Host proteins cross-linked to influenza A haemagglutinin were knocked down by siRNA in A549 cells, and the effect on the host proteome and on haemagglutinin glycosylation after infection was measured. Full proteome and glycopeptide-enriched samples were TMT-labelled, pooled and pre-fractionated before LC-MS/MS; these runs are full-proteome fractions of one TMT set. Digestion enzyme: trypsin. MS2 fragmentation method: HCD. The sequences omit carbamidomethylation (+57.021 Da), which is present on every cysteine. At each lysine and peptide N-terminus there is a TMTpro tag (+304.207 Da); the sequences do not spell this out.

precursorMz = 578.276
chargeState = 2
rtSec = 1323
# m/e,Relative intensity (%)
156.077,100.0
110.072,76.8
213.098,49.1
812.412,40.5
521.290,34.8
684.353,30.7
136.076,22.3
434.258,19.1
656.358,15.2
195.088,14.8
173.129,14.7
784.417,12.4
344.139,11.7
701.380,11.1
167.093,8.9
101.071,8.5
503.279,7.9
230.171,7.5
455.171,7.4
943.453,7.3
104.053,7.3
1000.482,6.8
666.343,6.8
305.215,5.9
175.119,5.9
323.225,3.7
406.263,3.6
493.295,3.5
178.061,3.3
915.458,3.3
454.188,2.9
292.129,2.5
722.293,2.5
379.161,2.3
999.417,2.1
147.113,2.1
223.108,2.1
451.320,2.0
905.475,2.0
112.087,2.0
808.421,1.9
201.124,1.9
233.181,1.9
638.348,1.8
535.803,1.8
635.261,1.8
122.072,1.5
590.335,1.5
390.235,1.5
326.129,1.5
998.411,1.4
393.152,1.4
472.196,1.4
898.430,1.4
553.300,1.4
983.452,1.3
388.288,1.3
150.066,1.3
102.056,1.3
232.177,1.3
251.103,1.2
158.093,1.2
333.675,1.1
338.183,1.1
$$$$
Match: ESYQMGH, 0.99
Modified residues: only the fixed ones
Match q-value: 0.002
Organism: Homo sapiens
Neutral mass: 1154.537 Da
Peptide ends: one end was not made by the enzyme
Residues whose order the peaks leave open: none
Fragment annotation: 156.077 -> y1; 110.072 -> imm(H); 213.098 -> y2; 812.412 -> b4; 521.290 -> b2; 684.353 -> b3; 136.076 -> imm(Y); 434.258 -> b1; 656.358 -> a3; 195.088 -> y2-H2O; 784.417 -> a4; 344.139 -> y3; 101.071 -> imm(Q); 503.279 -> b2-H2O; 455.171 -> y4-NH3; 943.453 -> b5; 104.053 -> imm(M); 1000.482 -> b6; 666.343 -> b3-H2O; 305.215 -> tag ion; 406.263 -> a1; 493.295 -> a2; 915.458 -> a5; 454.188 -> y4-H2O; 292.129 -> int(YQ); 722.293 -> y6; 379.161 -> int(SYQ); 223.108 -> int(SY-CO); 635.261 -> y5; 326.129 -> y3-H2O; 472.196 -> y4; 983.452 -> b6-NH3; 102.056 -> imm(E); 251.103 -> int(SY)